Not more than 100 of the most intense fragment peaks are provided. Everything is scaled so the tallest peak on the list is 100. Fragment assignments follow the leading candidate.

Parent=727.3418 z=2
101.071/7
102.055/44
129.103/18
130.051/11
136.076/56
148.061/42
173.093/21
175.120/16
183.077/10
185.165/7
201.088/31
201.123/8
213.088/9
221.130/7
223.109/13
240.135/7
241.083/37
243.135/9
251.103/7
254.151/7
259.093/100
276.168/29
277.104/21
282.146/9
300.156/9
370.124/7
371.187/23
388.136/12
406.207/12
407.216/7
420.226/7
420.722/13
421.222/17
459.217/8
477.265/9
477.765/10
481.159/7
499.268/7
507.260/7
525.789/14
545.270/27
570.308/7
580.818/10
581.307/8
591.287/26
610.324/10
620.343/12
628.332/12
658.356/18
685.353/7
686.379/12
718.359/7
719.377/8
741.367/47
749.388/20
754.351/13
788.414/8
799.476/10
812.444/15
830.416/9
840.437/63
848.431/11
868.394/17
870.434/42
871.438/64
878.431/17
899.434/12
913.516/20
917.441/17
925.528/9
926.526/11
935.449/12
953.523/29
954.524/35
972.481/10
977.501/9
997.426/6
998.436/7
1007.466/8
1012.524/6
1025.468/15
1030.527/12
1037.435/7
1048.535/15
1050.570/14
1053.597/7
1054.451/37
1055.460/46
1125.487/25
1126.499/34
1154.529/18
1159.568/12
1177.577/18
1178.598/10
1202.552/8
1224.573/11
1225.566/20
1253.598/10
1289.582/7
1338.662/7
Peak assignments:
148.061 y1 +E
277.104 y2 +E
1154.529 y10
1253.598 y11 +V
201.088 b2 +EA
300.156 b3 +V
628.332 b6 +EKA
685.353 b7 +G
935.449 b9 +YS
1048.535 b10 +L
1177.577 b11 +E
130.051 y1-H2O
259.093 y2-H2O
388.136 y3-H2O
1007.466 y9-H2O
183.077 b2-H2O
282.146 b3-H2O
610.324 b6-H2O
917.441 b9-H2O
1030.527 b10-H2O
1159.568 b11-H2O
102.055 a1
173.093 a2
420.226 KAGY internal
136.076 imm Y
Sequence: EAVEKAGYSLEEE
Estimated confidence: 99%
Chemical formula: C62H96N14O26; Precursor mass error: +4.8 ppm; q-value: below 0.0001; From protein: Heavy metal-binding domain protein (DVU_0987, Q72DE2); Residues: 55-67; Organism: Nitratidesulfovibrio vulgaris; Measured neutral mass: 1452.669 Da; Residues the ladder does not order: E1-A2, E4-A6, Y8-S9
Likely also present: RAEAAANGVIVAGENYGQGSSR, charge 3, m/z 726.36; its peaks: y1 175.120, y4 406.207, b5 499.268, y6 591.287, b8 741.367, y7 754.351, b9 840.437, y8 868.394, b10 953.523, y12 1224.573

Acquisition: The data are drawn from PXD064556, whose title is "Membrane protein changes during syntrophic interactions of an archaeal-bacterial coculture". Species listed for the study: Nitratidesulfovibrio vulgaris str. Hildenborough and Methanococcus maripaludis S2. Sample conditions: material: whole cells; medium: CCMA medium, anaerobic, 37 °C; time: stationary phase. Digestion: trypsin. Mass spectrometer: Orbitrap Exploris 480. Fragmentation method: HCD.